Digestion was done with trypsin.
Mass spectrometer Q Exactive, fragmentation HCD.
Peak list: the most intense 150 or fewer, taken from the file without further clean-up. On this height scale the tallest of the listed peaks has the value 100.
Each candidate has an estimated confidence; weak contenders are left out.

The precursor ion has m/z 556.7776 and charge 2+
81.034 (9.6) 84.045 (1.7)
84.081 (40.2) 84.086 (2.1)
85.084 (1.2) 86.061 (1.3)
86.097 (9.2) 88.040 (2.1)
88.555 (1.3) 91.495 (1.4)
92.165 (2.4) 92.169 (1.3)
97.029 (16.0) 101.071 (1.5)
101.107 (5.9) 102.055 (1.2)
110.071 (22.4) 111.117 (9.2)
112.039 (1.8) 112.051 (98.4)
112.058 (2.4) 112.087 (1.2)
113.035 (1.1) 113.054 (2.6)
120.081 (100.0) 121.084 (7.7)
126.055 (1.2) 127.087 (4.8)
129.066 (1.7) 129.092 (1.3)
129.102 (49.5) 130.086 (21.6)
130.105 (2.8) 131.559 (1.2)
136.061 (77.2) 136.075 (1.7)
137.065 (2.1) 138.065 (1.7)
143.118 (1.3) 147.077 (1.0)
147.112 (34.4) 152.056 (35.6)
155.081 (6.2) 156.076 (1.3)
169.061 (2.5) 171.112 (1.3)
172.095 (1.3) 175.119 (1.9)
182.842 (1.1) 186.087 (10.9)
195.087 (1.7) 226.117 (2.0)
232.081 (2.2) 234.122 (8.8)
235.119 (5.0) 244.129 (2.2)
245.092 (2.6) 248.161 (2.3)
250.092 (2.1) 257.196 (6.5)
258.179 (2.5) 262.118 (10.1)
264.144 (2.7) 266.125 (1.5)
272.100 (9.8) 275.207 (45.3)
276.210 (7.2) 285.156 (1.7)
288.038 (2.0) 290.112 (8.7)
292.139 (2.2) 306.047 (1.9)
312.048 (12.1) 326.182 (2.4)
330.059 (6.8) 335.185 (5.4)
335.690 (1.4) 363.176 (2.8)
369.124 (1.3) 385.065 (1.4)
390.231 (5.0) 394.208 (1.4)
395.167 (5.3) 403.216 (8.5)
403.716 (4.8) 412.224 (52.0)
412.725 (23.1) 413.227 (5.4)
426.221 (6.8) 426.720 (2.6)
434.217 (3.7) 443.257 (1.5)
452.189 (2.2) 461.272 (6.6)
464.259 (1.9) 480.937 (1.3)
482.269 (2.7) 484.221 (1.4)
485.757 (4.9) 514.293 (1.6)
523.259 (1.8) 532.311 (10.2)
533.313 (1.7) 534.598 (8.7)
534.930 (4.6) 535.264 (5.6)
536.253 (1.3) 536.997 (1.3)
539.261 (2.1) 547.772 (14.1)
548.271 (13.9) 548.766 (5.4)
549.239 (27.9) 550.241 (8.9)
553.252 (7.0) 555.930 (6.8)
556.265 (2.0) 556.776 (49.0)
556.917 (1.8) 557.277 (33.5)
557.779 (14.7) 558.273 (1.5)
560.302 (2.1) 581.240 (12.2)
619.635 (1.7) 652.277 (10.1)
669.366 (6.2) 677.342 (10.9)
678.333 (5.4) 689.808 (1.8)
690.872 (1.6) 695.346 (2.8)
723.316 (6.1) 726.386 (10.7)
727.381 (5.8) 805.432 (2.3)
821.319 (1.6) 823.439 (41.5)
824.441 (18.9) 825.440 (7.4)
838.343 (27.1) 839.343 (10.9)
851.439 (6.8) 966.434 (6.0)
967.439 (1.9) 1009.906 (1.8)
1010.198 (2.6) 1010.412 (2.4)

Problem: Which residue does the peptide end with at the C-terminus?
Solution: Lysine, symbol K.

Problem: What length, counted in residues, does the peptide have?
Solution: Peptide length = 10 residues.

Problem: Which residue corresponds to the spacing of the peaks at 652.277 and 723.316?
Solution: The residue matching the gap of 71.039 is alanine (A), residue mass 71.037.

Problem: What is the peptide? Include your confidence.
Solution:
1) [Formyl]-NFPGHAADKK (85%)
2) anything else (15%)

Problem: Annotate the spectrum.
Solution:
147.112 → y1
275.207 → y2
390.231 → y3
461.272 → y4
532.311 → y5
669.366 → y6
335.185 → y6++
726.386 → y7
823.439 → y8
412.224 → y8++
485.757 → y9++
290.112 → b2
581.240 → b5
652.277 → b6
723.316 → b7
838.343 → b8
966.434 → b9
129.102 → y1-H2O
130.086 → y1-NH3
257.196 → y2-H2O
258.179 → y2-NH3
443.257 → y4-H2O
514.293 → y5-H2O
326.182 → y6-H2O++
805.432 → y8-H2O
403.216 → y8-H2O++
272.100 → b2-H2O
821.319 → b8-NH3
262.118 → a2
553.252 → a5
547.772 → prec-H2O++
556.776 → prec++
127.087 → int(PG-CO)
155.081 → int(PG)
195.087 → int(GH)
244.129 → int(DK)
266.125 → int(GHA)
292.139 → int(PGH)
363.176 → int(PGHA)
395.167 → int(HAAD)
549.239 → int(PGHAAD)
84.081 → K-NH3 immonium
88.040 → D immonium
101.107 → K immonium
110.071 → H immonium
120.081 → F immonium
85.084 → K-NH3 immonium iso1
121.084 → F immonium iso1
130.105 → y1-H2O iso1
276.210 → y2 iso1
403.716 → y8-H2O++ iso1
412.725 → y8++ iso1
413.227 → y8++ iso2
533.313 → y5 iso1
548.271 → prec-H2O++ iso1
550.241 → int(PGHAAD) iso1
557.277 → prec++ iso1
557.779 → prec++ iso2
824.441 → y8 iso1
825.440 → y8 iso2
839.343 → b8 iso1
967.439 → b9 iso1

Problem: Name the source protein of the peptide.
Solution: Small ribosomal subunit protein uS19 (rpsS, B8H4D8), residues 79 to 88.

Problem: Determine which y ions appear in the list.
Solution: y1, y2, y3, y4, y5, y6, y7, y8 and y9.

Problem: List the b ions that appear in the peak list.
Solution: b2, b5, b6, b7, b8 and b9.

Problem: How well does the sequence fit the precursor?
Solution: We calculate m/z 556.7778, so the error is -0.4 ppm.